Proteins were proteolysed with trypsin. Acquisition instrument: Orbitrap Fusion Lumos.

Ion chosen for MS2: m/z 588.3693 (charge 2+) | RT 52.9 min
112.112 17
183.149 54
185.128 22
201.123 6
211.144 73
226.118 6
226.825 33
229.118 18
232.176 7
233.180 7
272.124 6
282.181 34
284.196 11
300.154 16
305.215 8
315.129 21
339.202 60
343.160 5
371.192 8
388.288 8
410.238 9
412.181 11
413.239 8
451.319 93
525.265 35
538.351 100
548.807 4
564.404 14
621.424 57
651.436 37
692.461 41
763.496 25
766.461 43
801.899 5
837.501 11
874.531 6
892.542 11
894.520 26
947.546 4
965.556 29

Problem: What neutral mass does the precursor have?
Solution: Subtract 1.00728 from the m/z and multiply the result by 2: 1174.724 Da.

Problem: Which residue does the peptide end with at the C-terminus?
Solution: Lysine, written K.

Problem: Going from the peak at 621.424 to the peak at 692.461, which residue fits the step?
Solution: The distance between the peaks is 71.037, which fits the residue mass of alanine (A), 71.037.

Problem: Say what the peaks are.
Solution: b2 185.128 | int. EAA 272.124 | b3 284.196 | int. VEA 300.154 | intact tag 305.215 | int. VEAA 371.192 | b4 413.239 | y1 451.319 | y2 564.404 | y3 621.424 | y4 692.461 | y5 763.496 | y6-18 874.531 | y6 892.542

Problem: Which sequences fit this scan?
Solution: AIVEAAGLK[+304.2071], very strong, 99%

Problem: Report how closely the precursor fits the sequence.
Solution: That is an error of -0.5 ppm, since the calculated m/z is 588.3696.

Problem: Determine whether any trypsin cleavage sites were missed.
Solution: No site was missed.